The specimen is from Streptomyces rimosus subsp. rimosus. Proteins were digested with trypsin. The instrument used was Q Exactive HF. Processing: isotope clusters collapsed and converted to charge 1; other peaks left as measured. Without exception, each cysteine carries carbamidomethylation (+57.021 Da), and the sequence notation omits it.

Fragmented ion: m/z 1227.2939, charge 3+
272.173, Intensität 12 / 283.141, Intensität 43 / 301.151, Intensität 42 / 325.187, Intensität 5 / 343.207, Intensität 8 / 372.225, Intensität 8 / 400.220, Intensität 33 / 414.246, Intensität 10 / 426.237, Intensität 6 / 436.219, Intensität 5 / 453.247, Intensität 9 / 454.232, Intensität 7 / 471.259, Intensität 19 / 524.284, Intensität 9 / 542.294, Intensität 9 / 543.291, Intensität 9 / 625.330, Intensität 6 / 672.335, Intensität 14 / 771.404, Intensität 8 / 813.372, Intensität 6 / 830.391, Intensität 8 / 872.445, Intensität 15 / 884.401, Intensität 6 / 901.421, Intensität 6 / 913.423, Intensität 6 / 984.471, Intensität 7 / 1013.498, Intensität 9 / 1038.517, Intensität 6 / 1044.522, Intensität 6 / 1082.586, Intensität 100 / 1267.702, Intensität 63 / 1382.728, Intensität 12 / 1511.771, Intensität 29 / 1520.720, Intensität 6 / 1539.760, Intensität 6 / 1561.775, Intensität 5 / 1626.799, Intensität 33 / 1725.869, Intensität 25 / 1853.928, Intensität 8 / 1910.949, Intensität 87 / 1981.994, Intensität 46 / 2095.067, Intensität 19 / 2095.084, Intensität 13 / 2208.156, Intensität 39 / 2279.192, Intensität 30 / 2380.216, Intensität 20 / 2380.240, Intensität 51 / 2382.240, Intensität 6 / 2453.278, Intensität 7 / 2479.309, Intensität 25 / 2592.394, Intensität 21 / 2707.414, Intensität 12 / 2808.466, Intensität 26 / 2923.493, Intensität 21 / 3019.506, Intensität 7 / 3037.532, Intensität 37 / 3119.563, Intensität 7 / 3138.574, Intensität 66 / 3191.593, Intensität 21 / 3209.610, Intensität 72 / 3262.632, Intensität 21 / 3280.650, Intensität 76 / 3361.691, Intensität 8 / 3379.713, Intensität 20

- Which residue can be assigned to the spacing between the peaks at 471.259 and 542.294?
  The spacing comes out at 71.035. That corresponds to alanine (A), residue mass 71.037.

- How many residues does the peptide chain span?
  The peptide has 36 residues.

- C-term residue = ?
  R, that is, arginine.

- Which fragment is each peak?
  [(1082.586, "y10+"), (1910.949, "y18+"), (3280.650, "y32+"), (3209.610, "y31+"), (3138.574, "y30+"), (1267.702, "y12+"), (2380.240, "y23+"), (1981.994, "y19+"), (283.141, "b3-H2O+"), (301.151, "b3+"), (2208.156, "y21+"), (3037.532, "y29+"), (400.220, "b4+"), (1626.799, "y15+"), (2279.192, "y22+"), (1511.771, "y14+"), (1725.869, "y16+"), (2479.309, "y24+"), (3262.632, "y32-H2O+"), (3191.593, "y31-H2O+"), (2592.394, "y25+"), (2923.493, "y28+"), (3379.713, "y33+"), (471.259, "b5+"), (2095.067, "y20+"), (872.445, "y8+"), (672.335, "y6+"), (272.173, "y2+"), (1382.728, "y13+"), (2707.414, "y26+"), (414.246, "y4+"), (543.291, "y5+"), (542.294, "b6+"), (453.247, "b5-H2O+"), (524.284, "b6-H2O+"), (343.207, "y3+"), (3361.691, "y33-H2O+"), (1853.928, "y17+"), (771.404, "y7+"), (372.225, "a4+"), (454.232, "b5-NH3+"), (3119.563, "b31-H2O+"), (3019.506, "y29-H2O+"), (625.330, "b7-H2O+")]

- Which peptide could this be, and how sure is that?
  ATQVAATNDTDLVTALLAGQVDEDGKPLTVEEAAPR - 0.99

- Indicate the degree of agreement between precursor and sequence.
  With a calculated m/z of 1227.2936, the error comes to +0.3 ppm.